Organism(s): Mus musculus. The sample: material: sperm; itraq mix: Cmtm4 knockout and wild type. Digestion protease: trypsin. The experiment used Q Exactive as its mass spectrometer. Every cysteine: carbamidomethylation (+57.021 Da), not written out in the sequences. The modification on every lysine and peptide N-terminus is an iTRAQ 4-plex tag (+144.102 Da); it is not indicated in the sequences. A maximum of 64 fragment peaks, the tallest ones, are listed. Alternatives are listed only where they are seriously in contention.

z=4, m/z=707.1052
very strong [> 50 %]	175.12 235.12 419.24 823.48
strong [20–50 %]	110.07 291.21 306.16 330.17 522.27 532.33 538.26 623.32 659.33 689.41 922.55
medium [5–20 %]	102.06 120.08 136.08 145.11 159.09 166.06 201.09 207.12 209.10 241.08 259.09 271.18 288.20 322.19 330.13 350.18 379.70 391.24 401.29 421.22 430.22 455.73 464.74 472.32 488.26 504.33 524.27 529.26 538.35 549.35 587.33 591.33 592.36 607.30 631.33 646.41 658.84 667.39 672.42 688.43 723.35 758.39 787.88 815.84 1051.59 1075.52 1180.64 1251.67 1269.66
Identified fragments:
102.06 E immonium
110.07 H immonium
120.08 F immonium
145.11 tag ion
175.12 y1
201.09 internal AE
241.08 internal EE-H2O
259.09 internal EE
271.18 y2-NH3
288.20 y2
330.13 internal AEE
330.17 b4²⁺
379.70 b5²⁺
401.29 y3
421.22 b6-H2O²⁺
430.22 b6²⁺
464.74 b7-H2O²⁺
522.27 b3
529.26 b8-H2O²⁺
538.26 b8²⁺
538.35 y4
623.32 b10²⁺
631.33 a4
658.84 b11²⁺
659.33 b4
667.39 y5
723.35 b12²⁺
758.39 b5
787.88 b13²⁺
823.48 y7
922.55 y8
1051.59 y9
1075.52 b8
1180.64 y10
1251.67 y11
Putative peptide: TFEHVTSEIGAEEAEEVGVEHLLR
Confidence: 0.99
Modifications: only the fixed ones; Error: -3.0 ppm; Bond coverage: 18 of 23; Organism: Mus musculus; Observed mass: 2824.392 Da; Residues the ladder does not order: T1-E3, S7-E8, I9-G10, G18-V19